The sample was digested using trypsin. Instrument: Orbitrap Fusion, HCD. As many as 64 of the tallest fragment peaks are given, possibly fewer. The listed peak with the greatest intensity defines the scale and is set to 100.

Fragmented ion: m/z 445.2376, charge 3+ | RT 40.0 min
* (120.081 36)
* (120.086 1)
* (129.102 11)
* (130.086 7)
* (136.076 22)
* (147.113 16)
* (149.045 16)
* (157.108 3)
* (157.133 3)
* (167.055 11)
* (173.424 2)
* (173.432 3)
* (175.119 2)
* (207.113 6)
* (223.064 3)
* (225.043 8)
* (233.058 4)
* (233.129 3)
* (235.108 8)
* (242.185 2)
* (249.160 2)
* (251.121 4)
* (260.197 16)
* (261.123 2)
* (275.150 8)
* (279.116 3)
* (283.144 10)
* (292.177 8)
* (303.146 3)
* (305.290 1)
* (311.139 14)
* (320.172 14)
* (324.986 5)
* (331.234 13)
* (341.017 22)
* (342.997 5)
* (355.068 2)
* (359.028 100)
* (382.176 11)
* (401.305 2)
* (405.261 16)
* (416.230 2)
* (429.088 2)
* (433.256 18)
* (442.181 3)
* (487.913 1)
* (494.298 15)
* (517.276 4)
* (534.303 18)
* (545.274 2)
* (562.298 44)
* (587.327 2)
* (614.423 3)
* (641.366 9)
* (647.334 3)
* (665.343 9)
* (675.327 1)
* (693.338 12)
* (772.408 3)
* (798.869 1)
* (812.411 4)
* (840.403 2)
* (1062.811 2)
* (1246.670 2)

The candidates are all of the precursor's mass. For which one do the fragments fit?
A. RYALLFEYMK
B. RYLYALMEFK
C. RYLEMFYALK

Answer: C (RYLEMFYALK). Matching the b and y ions to the spectrum gives 2 for A, 3 for B and 11 for C.

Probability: 99%
Fragment ions: 562.298: b4; 120.081: immonium F; 136.076: immonium Y; 433.256: b3; 534.303: a4; 260.197: y2; 147.113: y1; 405.261: a3; 494.298: y4; 320.172: b2; 311.139: internal FY; 331.234: y3; 693.338: b5; 129.102: y1-H2O; 382.176: internal FYA; 283.144: internal FY-CO; 665.343: a5; 641.366: y5; 292.177: a2; 235.108: internal YA; 130.086: y1-NH3; 207.113: internal YA-CO; 251.121: internal MF-CO; 812.411: a6; 303.146: b2-NH3; 279.116: internal MF; 442.181: internal MFY; 772.408: y6; 416.230: b3-NH3; 242.185: y2-H2O; 545.274: b4-NH3; 840.403: b6; 675.327: b5-H2O